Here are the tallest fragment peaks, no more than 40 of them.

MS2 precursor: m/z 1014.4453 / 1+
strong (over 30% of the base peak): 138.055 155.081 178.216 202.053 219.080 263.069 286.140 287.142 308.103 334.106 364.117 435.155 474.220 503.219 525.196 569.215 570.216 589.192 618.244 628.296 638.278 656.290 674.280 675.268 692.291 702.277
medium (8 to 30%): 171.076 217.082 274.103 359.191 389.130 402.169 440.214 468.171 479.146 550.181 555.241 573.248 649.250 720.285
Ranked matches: {"AM(+15.99)DTDGLLY": 0.99}
PTMs: oxidation on M2
Calculated mass: 1013.4376 Da
Cleavages seen: 5 of 8
Protein match: Fibroblast growth factor 1 (FGF1, P05230)
Species: Homo sapiens
Precursor neutral mass: 1013.438 Da
Order taken from the database: A1-M2, G6-L7, L8-Y9
What each peak is:
656.290	b7-CH4SO
334.106	b3
692.291	a7
219.080	b2
286.140	internal DGL
702.277	b7-H2O
589.192	b6-H2O
435.155	b4
155.081	b2-CH4SO
364.117	internal M(+15.99)DT
274.103	internal TDG
550.181	b5
479.146	internal M(+15.99)DTD
720.285	b7
389.130	internal DTDG

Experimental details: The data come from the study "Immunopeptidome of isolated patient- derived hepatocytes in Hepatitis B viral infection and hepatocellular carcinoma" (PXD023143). Species: Homo sapiens. Sample details: extract: HLA-I bound peptides (immunoprecipitation). Digestion: none; peptides measured without protease treatment. MS/MS on Orbitrap Fusion Lumos, fragmentation by HCD.